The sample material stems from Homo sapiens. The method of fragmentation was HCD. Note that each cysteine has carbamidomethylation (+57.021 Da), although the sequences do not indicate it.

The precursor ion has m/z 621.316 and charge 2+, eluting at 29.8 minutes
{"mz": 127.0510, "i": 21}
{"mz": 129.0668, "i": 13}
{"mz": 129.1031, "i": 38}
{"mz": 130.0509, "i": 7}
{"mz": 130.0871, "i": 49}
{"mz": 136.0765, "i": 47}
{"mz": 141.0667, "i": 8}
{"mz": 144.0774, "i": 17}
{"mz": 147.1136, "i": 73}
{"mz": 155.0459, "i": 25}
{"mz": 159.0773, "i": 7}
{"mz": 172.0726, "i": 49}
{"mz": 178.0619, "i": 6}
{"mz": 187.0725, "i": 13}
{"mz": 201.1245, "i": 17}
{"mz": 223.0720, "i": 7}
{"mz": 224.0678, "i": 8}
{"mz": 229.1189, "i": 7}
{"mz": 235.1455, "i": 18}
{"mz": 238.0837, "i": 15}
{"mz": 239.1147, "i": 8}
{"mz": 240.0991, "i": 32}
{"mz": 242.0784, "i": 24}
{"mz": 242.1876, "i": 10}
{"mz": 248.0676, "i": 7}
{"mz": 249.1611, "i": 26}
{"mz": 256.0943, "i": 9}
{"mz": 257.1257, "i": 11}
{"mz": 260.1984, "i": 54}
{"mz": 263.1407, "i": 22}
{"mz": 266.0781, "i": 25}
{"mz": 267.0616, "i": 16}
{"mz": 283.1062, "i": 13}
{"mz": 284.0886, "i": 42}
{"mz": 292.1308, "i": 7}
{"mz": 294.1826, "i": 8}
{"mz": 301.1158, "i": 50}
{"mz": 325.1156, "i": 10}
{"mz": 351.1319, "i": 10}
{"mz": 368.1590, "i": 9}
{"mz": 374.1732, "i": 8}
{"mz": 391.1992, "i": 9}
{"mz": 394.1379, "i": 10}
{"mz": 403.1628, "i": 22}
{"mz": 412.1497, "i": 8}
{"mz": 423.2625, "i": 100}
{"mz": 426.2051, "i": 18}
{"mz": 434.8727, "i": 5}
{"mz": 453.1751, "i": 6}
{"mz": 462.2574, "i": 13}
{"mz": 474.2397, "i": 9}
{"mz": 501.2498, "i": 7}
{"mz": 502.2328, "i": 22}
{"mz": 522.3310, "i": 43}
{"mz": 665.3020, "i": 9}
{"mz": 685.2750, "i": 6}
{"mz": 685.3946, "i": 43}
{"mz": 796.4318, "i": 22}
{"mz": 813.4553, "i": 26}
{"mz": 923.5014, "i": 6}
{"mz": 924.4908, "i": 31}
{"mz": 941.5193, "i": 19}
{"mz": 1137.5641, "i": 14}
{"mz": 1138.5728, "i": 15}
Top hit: NGEQQYVYLK - 0.99
Formula: C56H84N14O18; Monoisotopic mass: 1240.6088 Da; Matched intensity: 66%; Backbone bonds with an ion: 8 of 9; Protein match: Endoribonuclease LACTB2 (LACTB2, Q53H82); Taxon: Homo sapiens; Neutral mass: 1240.617 Da; Residues whose order the peaks leave open: N1-G2
Explained peaks:
| m/z | ion |
|---|---|
| 423.2625 | y3 |
| 147.1136 | y1 |
| 260.1984 | y2 |
| 301.1158 | b3 |
| 130.0871 | y1-NH3 |
| 172.0726 | b2 |
| 136.0765 | Imm-Y |
| 685.3946 | y5 |
| 522.3310 | y4 |
| 284.0886 | b3-NH3 |
| 129.1031 | y1-H2O |
| 924.4908 | y7-NH3 |
| 813.4553 | y6 |
| 155.0459 | b2-NH3 |
| 263.1407 | YV internal |
| 796.4318 | y6-NH3 |
| 941.5193 | y7 |
| 235.1455 | YV-CO internal |
| 426.2051 | YVY internal |
| 144.0774 | a2 |
| 187.0725 | GE internal |
| 283.1062 | b3-H2O |
| 257.1257 | QQ internal |
| 242.1876 | y2-H2O |
| 391.1992 | QYV internal |
| 412.1497 | b4-NH3 |
| 159.0773 | GE-CO internal |
| 292.1308 | QY internal |